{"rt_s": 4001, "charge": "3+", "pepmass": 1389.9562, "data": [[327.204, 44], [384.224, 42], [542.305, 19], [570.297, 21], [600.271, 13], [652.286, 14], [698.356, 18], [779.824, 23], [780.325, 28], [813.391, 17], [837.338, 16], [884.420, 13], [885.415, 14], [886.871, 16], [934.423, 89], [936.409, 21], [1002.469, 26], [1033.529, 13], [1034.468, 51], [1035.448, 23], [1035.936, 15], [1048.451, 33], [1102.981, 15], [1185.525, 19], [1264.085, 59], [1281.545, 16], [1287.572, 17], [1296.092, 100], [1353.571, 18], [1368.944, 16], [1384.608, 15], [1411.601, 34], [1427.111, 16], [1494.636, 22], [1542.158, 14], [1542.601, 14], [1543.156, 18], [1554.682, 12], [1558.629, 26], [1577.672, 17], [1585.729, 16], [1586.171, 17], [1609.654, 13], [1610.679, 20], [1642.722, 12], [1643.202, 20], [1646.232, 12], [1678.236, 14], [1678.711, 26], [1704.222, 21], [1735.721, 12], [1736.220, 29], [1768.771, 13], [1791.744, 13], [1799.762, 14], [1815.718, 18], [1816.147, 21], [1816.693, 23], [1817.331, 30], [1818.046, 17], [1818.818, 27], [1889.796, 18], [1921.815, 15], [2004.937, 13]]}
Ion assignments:
652.286	y6
934.423	y9
1048.451	y10
1185.525	y11
1411.601	y13
1558.629	y14
779.824	y14 2+
837.338	y15 2+
886.871	y16 2+
936.409	y17 2+
1034.468	y19 2+
1102.981	y20 2+
1296.092	y24 2+
1353.571	y25 2+
1427.111	y26 2+
1542.158	y28 2+
1585.729	y29 2+
1642.722	y30 2+
1678.236	y31 2+
1735.721	y32 2+
1799.762	y33 2+
327.204	b3
384.224	b4
570.297	b5
698.356	b6
813.391	b7
884.420	b8
1577.672	b14
1002.469	y19-CH4SO 2+
1264.085	y24-CH4SO 2+
1287.572	y24-NH3 2+
1646.232	y31-CH4SO 2+
542.305	a5
780.325	y14 2+ isotope
1736.220	y32 2+ isotope
Candidate peptides:
#1 NVLGWQDANSTEFDPTTSHPVVVDM[Oxidation]PEHNPGQMGGTMR | almost certain
Modified residues: oxidation on M25 | Molecular formula: C176H267N51O61S3 | Monoisotopic mass: 4166.8521 Da | Error: -1.3 ppm | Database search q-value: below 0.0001 | From protein: CTP synthase 1 (CTPS1, P17812) | Protein's organism: Homo sapiens | Precursor neutral mass: 4166.847 Da | Residues the ladder does not order: N1-L3, T11-E12, P15-S18, P20-V21, P26-E27, P30-Q32, M33-R38

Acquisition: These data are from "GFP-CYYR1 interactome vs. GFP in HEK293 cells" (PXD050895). This one is from Homo sapiens. Proteins were proteolysed with trypsin. Note that the data were acquired on Q Exactive HF-X with HCD fragmentation.